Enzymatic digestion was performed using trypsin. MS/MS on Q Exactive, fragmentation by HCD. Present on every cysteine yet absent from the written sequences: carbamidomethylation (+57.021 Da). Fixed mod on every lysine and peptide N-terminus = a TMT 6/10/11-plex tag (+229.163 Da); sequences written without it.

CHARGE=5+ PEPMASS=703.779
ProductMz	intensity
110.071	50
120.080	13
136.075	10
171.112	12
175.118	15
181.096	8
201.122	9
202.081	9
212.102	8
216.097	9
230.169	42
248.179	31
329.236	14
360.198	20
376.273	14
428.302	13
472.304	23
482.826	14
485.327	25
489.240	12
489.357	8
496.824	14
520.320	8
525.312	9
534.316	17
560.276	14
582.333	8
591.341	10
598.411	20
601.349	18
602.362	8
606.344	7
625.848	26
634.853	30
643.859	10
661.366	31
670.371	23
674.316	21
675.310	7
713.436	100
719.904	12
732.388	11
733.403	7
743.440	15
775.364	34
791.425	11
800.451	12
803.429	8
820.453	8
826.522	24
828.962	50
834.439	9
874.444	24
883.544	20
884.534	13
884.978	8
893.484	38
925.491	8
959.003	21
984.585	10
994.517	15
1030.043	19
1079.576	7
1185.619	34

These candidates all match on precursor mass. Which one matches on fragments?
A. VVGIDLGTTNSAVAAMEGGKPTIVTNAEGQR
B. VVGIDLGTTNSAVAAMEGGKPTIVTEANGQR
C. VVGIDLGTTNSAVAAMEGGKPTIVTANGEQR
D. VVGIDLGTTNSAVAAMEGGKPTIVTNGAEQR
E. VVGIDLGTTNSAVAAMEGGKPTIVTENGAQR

A = VVGIDLGTTNSAVAAMEGGKPTIVTNAEGQR.

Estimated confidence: 99%
Assigned peaks:
int(GI) 171.11
y1 175.12
int(VT) 201.12
int(NS) 202.08
int(TN) 216.10
whole tag 230.17
b1 329.24
y3 360.20
b2 428.30
int(GGK) 472.30
b3 485.33
y4 489.24
y5 560.28
b4 598.41
int(EGGK) 601.35
int(EGGK) 13C 602.36
y6 674.32
y6 13C 675.31
b5 713.44
y7 775.36
y13++ 800.45
y14-NH3++ 820.45
b6 826.52
y14++ 828.96
y8 874.44
b7 883.54
b7 13C 884.53
y15-NH3++ 884.98
y15++ 893.48
y16++ 959.00
b8 984.59
y17++ 994.52
y18++ 1030.04
y19++ 1079.58
y11 1185.62